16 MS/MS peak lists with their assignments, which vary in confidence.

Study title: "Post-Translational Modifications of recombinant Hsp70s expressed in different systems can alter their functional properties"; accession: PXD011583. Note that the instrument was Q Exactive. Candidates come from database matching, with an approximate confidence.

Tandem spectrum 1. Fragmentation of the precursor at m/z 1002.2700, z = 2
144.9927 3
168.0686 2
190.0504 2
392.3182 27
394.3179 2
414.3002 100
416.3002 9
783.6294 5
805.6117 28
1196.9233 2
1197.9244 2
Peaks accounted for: nothing assigned
Possible identities: unidentified

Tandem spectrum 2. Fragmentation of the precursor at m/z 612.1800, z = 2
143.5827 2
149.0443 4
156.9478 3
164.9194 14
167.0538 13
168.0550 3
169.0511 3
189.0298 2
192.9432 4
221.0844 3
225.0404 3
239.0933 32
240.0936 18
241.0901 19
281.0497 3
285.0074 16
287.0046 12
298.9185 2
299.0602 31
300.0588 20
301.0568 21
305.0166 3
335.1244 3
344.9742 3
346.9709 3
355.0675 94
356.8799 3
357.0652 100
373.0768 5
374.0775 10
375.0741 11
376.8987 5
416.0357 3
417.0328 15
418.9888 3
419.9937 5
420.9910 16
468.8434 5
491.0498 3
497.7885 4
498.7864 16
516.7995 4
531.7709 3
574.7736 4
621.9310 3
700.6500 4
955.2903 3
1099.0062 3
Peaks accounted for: nothing assigned
Possible identities: unknown

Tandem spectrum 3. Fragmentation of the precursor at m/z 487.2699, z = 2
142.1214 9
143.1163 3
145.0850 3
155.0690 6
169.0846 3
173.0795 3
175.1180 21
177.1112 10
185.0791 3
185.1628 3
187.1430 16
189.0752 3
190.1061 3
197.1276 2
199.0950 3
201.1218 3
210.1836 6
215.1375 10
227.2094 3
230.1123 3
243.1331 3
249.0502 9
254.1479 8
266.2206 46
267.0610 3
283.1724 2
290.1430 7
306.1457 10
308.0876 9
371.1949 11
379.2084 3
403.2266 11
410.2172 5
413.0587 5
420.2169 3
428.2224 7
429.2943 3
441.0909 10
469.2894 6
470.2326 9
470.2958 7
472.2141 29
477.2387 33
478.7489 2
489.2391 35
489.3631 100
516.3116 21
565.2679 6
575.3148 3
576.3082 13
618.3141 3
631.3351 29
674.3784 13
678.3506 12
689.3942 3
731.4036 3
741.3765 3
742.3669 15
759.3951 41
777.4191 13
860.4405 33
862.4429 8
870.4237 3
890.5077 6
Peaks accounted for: nothing assigned
Possible identities: none found

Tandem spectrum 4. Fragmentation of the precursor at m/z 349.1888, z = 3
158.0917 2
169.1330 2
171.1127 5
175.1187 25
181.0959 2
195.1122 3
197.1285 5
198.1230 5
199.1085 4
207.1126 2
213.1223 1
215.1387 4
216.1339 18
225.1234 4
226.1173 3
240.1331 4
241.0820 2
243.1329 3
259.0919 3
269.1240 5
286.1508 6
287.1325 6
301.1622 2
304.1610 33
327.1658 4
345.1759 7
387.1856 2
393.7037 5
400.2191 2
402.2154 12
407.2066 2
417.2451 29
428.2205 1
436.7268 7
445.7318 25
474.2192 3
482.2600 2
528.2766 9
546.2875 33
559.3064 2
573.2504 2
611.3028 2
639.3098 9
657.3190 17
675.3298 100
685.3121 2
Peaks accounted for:
ion	m/z
y1 +R	175.12
y2 +E	304.16
y3 +L	417.25
y4 +E	546.29
y5 +E	675.33
y1-NH3	158.09
y2-H2O	286.15
y2-NH3	287.13
y3-NH3	400.22
y4-H2O	528.28
y5-H2O	657.32
b4-H2O	482.26
b5-H2O	611.30
LQ[+0.9840]-CO internal	215.14
Q[+0.9840]E-H2O internal	241.08
LQ[+0.9840] internal	243.13
Q[+0.9840]E internal	259.09
Possible identities: {"KLQ[+0.9840]EELER": "98%"}

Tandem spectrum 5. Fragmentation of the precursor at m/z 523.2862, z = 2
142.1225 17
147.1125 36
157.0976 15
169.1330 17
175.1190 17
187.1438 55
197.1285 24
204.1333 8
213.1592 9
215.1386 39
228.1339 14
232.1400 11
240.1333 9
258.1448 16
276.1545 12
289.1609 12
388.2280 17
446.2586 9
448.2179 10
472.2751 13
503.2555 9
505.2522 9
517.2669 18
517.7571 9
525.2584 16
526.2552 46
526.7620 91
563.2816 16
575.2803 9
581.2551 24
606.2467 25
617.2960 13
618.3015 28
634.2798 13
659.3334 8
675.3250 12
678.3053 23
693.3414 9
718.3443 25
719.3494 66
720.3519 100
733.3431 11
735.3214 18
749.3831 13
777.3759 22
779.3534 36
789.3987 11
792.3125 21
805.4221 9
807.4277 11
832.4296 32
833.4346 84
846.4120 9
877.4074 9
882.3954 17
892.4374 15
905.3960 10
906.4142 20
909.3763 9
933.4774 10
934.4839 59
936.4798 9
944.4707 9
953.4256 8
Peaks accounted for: nothing assigned
Possible identities: not identified

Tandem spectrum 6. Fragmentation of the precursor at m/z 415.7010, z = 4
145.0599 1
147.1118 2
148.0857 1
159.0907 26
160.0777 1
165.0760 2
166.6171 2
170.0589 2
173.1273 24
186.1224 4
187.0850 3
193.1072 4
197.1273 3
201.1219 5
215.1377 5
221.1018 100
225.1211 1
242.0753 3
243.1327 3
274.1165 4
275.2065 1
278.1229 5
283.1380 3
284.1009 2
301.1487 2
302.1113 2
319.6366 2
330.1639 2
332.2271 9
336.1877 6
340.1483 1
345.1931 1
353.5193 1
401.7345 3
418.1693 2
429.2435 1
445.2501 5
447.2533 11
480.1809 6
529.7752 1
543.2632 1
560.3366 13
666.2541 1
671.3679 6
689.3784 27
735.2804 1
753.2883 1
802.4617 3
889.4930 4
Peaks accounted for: nothing assigned
Possible identities: no confident match

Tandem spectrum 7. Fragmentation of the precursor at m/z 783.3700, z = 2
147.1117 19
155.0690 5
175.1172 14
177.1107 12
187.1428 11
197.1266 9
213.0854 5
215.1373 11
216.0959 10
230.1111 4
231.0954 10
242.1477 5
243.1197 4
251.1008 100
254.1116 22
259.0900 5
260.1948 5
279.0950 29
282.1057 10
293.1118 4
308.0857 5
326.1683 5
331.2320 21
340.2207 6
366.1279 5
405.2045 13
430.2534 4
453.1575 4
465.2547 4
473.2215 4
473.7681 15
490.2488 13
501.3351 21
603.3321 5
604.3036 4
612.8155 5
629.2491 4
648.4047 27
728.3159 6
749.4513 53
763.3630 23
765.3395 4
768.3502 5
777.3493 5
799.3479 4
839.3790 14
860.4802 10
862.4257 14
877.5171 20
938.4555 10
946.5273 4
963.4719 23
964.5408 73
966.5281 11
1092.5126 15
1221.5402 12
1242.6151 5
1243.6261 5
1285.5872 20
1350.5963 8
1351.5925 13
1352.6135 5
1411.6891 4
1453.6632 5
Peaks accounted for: nothing assigned
Possible identities: no confident match

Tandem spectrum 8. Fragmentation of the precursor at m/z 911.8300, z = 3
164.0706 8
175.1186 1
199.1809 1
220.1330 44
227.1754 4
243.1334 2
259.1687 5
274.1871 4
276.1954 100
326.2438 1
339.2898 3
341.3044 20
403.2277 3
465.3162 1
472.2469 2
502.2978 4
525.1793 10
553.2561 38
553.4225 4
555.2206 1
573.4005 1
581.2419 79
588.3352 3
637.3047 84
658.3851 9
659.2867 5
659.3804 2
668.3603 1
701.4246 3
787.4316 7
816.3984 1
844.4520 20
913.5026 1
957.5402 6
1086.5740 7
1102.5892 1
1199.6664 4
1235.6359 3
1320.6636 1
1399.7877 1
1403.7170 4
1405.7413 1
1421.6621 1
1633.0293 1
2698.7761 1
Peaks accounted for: nothing assigned
Possible identities: none found

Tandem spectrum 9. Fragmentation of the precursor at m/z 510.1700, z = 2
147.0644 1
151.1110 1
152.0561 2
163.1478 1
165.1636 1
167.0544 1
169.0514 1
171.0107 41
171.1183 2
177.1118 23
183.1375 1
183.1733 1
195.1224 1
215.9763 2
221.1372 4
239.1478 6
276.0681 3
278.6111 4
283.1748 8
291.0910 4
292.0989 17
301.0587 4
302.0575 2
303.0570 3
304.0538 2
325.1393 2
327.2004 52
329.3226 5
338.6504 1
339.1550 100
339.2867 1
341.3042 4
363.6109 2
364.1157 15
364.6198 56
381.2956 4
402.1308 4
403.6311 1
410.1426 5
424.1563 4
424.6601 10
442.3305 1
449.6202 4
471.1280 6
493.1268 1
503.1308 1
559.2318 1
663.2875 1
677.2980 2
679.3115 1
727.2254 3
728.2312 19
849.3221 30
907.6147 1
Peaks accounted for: nothing assigned
Possible identities: unknown

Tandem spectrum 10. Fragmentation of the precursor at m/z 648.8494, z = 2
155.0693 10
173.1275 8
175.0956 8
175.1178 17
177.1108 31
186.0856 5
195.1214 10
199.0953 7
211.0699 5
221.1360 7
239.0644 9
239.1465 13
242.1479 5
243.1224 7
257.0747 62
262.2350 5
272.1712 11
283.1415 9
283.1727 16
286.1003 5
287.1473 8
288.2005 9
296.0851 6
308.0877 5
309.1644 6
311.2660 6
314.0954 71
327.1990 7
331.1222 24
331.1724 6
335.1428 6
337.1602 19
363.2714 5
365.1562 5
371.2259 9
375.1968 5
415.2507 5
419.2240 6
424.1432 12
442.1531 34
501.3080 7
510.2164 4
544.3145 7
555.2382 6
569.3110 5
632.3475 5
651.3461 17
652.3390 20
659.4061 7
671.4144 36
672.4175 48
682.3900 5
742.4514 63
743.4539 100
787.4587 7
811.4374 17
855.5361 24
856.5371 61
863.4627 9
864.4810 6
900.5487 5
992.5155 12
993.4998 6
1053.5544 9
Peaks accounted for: nothing assigned
Possible identities: unknown

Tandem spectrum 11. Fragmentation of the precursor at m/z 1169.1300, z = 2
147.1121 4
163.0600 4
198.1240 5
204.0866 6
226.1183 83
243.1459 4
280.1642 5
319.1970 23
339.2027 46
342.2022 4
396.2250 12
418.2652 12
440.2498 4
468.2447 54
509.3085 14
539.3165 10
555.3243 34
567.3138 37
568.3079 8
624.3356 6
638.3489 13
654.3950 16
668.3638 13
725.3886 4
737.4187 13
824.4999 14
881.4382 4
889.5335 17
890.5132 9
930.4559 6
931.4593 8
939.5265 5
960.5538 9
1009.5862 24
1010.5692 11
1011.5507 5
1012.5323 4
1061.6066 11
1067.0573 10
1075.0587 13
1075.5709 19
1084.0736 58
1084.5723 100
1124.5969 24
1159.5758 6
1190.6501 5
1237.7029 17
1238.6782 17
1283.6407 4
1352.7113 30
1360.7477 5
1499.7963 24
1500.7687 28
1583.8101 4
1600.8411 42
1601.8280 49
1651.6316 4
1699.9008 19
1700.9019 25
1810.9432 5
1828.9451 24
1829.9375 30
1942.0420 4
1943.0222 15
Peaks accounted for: nothing assigned
Possible identities: no reliable match

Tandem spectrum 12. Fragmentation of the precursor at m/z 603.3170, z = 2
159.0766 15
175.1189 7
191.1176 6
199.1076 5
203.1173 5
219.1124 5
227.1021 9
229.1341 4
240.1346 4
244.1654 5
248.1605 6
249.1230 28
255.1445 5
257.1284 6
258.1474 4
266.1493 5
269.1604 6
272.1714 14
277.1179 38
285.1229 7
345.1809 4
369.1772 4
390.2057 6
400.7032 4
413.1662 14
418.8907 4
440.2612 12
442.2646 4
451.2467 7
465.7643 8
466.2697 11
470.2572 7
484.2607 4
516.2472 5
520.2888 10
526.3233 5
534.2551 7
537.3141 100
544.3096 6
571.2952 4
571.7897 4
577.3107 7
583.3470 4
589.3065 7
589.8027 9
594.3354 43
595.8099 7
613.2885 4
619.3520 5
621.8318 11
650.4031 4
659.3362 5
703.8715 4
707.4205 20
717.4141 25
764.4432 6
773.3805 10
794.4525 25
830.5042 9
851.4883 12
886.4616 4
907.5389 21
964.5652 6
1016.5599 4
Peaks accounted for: nothing assigned
Possible identities: unassigned

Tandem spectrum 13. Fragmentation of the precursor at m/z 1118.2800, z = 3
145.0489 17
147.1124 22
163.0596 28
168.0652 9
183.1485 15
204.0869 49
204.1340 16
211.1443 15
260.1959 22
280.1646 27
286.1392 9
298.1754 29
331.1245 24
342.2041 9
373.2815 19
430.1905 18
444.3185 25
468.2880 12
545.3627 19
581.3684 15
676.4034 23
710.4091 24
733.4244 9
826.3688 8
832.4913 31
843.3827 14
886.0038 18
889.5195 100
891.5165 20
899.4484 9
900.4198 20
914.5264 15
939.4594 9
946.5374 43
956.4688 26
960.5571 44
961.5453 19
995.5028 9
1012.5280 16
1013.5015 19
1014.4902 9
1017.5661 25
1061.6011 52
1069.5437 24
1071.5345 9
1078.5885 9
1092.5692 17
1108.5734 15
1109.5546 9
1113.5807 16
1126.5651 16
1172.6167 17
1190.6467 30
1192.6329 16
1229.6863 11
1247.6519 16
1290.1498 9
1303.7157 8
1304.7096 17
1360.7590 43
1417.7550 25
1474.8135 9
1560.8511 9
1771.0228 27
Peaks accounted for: nothing assigned
Possible identities: not identified

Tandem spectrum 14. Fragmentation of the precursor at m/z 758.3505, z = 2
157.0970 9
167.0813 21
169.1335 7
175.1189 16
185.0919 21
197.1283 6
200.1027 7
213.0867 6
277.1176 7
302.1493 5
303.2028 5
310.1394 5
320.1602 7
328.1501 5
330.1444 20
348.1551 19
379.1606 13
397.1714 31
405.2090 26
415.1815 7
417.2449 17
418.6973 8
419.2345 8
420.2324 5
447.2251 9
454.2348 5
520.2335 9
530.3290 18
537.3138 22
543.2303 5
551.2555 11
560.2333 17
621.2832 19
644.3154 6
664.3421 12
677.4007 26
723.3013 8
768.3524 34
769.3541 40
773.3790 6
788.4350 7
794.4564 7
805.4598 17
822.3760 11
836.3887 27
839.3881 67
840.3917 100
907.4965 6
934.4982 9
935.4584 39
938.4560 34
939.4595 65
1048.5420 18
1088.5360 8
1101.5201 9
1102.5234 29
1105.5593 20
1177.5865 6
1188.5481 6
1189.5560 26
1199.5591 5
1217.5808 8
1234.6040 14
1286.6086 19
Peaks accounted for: nothing assigned
Possible identities: no reliable match

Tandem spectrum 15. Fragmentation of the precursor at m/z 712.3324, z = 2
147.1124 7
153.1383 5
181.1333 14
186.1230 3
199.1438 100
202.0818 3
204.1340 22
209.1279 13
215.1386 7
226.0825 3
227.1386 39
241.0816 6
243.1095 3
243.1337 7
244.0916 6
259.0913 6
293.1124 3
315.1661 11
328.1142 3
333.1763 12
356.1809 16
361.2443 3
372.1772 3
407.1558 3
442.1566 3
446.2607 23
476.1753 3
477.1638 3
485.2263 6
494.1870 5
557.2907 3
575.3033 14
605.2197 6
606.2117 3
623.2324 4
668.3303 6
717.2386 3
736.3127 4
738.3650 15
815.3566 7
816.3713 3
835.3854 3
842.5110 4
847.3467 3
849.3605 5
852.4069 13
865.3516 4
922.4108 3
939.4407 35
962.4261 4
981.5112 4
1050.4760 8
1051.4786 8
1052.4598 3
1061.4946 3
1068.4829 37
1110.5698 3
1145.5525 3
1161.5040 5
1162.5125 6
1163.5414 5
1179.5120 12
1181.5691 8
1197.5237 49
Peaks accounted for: nothing assigned
Possible identities: none found

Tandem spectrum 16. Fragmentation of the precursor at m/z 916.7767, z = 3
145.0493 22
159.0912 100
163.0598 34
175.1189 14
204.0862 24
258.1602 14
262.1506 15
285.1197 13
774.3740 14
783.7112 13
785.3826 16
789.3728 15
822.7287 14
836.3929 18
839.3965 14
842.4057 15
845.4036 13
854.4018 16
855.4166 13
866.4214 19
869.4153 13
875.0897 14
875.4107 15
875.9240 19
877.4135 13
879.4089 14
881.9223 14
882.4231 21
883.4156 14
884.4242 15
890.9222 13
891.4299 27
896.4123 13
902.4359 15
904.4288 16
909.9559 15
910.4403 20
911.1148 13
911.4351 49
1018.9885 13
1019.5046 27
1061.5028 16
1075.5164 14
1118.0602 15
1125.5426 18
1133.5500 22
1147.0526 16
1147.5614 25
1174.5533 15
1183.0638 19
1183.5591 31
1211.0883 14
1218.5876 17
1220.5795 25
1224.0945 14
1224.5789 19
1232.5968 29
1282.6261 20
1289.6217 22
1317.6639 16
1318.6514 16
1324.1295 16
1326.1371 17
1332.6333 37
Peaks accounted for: nothing assigned
Possible identities: no confident match